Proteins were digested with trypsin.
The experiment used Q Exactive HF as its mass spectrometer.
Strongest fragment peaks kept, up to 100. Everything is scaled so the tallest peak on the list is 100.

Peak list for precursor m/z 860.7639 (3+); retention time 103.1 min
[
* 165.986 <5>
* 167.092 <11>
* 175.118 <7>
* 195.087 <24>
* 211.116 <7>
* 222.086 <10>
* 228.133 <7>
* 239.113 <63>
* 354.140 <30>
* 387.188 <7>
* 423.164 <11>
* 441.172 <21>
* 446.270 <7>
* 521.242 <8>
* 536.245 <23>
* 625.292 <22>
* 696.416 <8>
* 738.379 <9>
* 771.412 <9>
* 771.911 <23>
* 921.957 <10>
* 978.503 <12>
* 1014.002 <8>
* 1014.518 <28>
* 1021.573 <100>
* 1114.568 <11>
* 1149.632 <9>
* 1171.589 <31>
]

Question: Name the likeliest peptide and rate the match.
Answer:
  THDSIALGEDGPTHQPVEHIASLR, probability 0.99

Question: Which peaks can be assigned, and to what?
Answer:
175.118 y1
211.116 a2
239.113 b2
354.140 b3
387.188 int DSIA
423.164 b4-H2O
441.172 b4
446.270 y4
536.245 b5-H2O
625.292 b6
696.416 y6
738.379 b7
771.412 y14^2
921.957 y17^2
978.503 y18^2
1021.573 y9
1149.632 y10
1171.589 y22^2

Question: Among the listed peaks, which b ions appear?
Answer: b2, b3, b4, b6 and b7.

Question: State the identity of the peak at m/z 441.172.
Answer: The peak at m/z 441.172 is the ion b4, which here means the first 4 residues (THDS), charge 1+.

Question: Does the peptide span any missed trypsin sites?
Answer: Count: 0.